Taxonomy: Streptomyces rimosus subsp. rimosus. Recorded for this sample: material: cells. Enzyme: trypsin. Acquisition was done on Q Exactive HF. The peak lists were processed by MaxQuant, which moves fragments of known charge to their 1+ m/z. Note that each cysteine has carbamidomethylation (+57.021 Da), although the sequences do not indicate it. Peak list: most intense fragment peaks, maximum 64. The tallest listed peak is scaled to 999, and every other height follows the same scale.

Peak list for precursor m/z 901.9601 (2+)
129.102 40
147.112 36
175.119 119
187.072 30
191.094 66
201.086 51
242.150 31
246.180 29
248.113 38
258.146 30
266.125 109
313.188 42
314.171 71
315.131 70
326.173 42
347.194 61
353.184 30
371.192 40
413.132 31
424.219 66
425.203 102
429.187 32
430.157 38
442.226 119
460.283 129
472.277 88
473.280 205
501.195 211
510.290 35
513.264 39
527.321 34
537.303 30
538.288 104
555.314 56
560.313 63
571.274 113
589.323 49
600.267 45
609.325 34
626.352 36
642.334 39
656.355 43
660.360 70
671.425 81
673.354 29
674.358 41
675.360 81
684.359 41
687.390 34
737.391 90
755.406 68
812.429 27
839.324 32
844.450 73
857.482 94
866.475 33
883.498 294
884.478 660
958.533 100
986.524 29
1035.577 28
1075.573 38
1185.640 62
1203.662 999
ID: DAQDAVPAGAGRPEIHAK
Confidence in the match: 0.90
Modifications: none
Monoisotopic mass: 1801.9071 Da
Precursor error: -0.8 ppm
Explained intensity: 30%
Backbone bonds with an ion: 8 of 17
Organism: Streptomyces rimosus
Annotation: 129.102 is y1-H2O, 147.112 is y1, 187.072 is b2, 315.131 is b3, 413.132 is b4-NH3, 430.157 is b4, 501.195 is b5, 600.267 is b6, 687.390 is y14(2+), 844.450 is y17(2+), 1035.577 is y10, 1185.640 is y12-H2O, 1203.662 is y12